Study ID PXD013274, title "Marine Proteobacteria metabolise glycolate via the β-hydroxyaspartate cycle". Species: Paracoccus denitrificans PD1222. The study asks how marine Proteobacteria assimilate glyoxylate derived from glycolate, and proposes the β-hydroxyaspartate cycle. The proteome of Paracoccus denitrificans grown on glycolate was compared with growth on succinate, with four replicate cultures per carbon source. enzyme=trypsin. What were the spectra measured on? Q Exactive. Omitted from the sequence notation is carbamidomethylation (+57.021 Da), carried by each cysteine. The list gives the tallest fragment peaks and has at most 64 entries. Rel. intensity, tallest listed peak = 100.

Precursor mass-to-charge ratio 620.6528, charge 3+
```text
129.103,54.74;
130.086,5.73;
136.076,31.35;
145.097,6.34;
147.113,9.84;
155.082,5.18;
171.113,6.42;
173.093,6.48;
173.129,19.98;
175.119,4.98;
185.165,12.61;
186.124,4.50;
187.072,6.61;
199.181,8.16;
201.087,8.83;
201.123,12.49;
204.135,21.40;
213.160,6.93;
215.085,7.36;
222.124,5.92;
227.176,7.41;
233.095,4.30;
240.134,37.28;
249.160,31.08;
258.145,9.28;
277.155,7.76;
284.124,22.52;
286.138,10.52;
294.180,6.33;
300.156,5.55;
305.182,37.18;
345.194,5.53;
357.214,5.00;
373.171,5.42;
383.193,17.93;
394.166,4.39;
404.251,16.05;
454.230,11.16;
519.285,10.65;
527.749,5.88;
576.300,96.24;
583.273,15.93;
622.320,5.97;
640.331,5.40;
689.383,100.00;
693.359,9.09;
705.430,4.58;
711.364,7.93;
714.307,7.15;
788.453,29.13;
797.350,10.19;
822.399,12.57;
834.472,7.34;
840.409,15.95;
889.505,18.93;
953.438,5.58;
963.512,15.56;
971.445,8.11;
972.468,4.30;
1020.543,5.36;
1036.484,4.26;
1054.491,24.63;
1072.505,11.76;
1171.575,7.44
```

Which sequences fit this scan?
{"EKPGEVAEMTVIGDVTGK": 0.99}

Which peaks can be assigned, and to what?
y7 = 689.383, y6 = 576.300, y1-H2O = 129.103, b2-H2O = 240.134, y3 = 305.182, y8 = 788.453, b10-H2O = 1054.491, int PGE = 284.124, y2 = 204.135, int TV-CO = 173.129, y9 = 889.505, int PGEV = 383.193, y4 = 404.251, b8 = 840.409, int PGEVAE = 583.273, int VI-CO = 185.165, b8-H2O = 822.399, int TV = 201.123, b10 = 1072.505, int PGEVA = 454.230, y5 = 519.285, int GEV = 286.138, y1 = 147.113, b2 = 258.145, b7-H2O = 693.359, int AE = 201.087, b9 = 971.445, b7 = 711.364, b11 = 1171.575, int MT-H2O = 215.085, int VI = 213.160, int GE = 187.072, int AE-CO = 173.093, int VA = 171.113, b6-H2O = 622.320, b10-H2O++ = 527.749, y1-NH3 = 130.086, b9-H2O = 953.438, int EVA = 300.156, y7++ = 345.194, int GDVT = 373.171, b6 = 640.331, y10 = 1020.543, int PG = 155.082, y2-H2O = 186.124, int MT = 233.095

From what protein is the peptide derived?
Ribose-phosphate pyrophosphokinase (prs, A1B8P5), residues 207 to 224.